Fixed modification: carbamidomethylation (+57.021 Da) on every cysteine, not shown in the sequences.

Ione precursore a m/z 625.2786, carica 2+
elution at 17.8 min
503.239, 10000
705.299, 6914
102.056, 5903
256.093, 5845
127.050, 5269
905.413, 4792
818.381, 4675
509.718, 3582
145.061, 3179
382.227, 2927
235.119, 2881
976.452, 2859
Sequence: GSEASLSDCPAR
How sure: 0.99
Mods: only the fixed ones
Theoretical neutral mass: 1248.5405 Da
Error: +1.7 ppm
Matched intensity: 84%
Bond coverage: 6 of 11
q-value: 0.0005
Taxon: Equus caballus
Measured neutral mass: 1248.543 Da
Order taken from the database: G1-S2, S7-D8, C9-R12
Peak labels:
y4: 503.24
y6: 705.30
y7: 818.38
y8: 905.41
y9: 976.45
b2: 145.06
b2-H2O: 127.05
b3-H2O: 256.09
Imm-E: 102.06

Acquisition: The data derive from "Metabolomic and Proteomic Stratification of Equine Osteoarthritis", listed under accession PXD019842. Species of origin: Equus caballus. The sample: material: synovial fluid; extract: ProteoMiner depleted. The proteins were cleaved with trypsin. Mass spectrometer used: Q Exactive.